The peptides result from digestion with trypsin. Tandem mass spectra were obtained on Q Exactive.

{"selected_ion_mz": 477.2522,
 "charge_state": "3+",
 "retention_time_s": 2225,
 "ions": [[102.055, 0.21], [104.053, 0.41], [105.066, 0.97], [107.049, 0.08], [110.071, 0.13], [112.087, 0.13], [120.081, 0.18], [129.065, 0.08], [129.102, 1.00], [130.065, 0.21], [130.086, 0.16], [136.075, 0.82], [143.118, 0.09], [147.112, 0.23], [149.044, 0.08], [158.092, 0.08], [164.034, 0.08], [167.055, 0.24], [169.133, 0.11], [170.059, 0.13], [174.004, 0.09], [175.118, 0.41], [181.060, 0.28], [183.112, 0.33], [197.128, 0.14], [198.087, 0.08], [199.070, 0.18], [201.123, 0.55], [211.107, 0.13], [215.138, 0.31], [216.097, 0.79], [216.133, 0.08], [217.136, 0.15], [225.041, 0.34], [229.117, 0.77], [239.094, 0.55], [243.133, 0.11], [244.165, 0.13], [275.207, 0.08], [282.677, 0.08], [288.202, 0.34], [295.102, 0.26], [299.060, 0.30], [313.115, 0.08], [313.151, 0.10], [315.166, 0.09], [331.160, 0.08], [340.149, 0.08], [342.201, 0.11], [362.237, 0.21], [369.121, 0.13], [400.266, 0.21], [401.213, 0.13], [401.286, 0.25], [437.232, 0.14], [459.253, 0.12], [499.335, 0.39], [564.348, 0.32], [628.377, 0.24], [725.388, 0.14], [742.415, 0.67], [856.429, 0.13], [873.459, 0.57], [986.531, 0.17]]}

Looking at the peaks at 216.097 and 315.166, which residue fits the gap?
Measured gap 99.069 versus residue mass 99.068: a match to valine (V).

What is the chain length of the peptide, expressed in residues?
Its length is 12 residues.

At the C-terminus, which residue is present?
K = lysine.

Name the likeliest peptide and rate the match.
SQVEIMNEVRPK 99%

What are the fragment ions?
imm E (102.055), imm M (104.053), imm R-NH3 (112.087), y(1)-H2O (129.102), y(1)-NH3 (130.086), y(1) (147.112), b(2)-H2O (198.087), b(2)-NH3 (199.070), b(2) (216.097), y(2) (244.165), b(3) (315.166), internal-VEI (342.201), y(3) (400.266), y(7)^2 (437.232), y(4) (499.335), y(5) (628.377), y(6)-NH3 (725.388), y(6) (742.415), y(7)-NH3 (856.429), y(7) (873.459)

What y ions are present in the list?
y1, y2, y3, y4, y5, y6 and y7.

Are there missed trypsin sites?
None were missed.

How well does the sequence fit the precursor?
Calc. m/z 477.2538, error -3.3 ppm.